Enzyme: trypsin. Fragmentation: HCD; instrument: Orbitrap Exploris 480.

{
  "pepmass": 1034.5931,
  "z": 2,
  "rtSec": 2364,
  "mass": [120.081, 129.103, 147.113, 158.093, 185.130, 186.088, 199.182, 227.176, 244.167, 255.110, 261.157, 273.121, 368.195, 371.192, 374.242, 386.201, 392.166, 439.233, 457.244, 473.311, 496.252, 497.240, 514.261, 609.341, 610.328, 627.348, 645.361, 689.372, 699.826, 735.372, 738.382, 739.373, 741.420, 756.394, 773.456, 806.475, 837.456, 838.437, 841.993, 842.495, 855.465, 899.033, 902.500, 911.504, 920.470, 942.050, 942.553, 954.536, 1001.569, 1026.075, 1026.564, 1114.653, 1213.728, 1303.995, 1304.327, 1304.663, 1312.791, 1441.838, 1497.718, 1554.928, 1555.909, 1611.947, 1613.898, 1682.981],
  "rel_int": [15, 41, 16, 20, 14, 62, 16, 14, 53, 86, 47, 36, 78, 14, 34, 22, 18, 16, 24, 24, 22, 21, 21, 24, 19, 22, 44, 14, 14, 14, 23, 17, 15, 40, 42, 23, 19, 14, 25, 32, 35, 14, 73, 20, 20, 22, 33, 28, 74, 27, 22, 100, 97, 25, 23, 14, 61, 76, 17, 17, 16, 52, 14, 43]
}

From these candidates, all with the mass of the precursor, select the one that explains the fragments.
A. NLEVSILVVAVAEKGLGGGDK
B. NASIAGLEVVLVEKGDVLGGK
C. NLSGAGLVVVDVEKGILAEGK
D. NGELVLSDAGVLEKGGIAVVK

B, i.e. NASIAGLEVVLVEKGDVLGGK. How many b and y ions match? 1 for A, 27 for B, 1 for C and 2 for D.

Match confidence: 99%
Peak assignments: {"147.113": "y1", "261.157": "y3", "374.242": "y4", "473.311": "y5", "645.361": "y7", "773.456": "y8", "902.500": "y9", "1001.569": "y10", "1114.653": "y11", "1213.728": "y12", "1312.791": "y13", "1441.838": "y14", "1554.928": "y15", "1611.947": "y16", "806.475": "y16^2", "1682.981": "y17", "841.993": "y17^2", "942.050": "y19^2", "186.088": "b2", "273.121": "b3", "386.201": "b4", "457.244": "b5", "514.261": "b6", "627.348": "b7", "756.394": "b8", "855.465": "b9", "954.536": "b10", "129.103": "y1-H2O", "255.110": "b3-H2O", "368.195": "b4-H2O", "439.233": "b5-H2O", "496.252": "b6-H2O", "497.240": "b6-NH3", "609.341": "b7-H2O", "610.328": "b7-NH3", "738.382": "b8-H2O", "739.373": "b8-NH3", "837.456": "b9-H2O", "838.437": "b9-NH3", "158.093": "a2", "1026.075": "precursor-NH3^2", "185.130": "int. IA", "371.192": "int. AGLE", "842.495": "y17^2 13C", "942.553": "y19^2 13C"}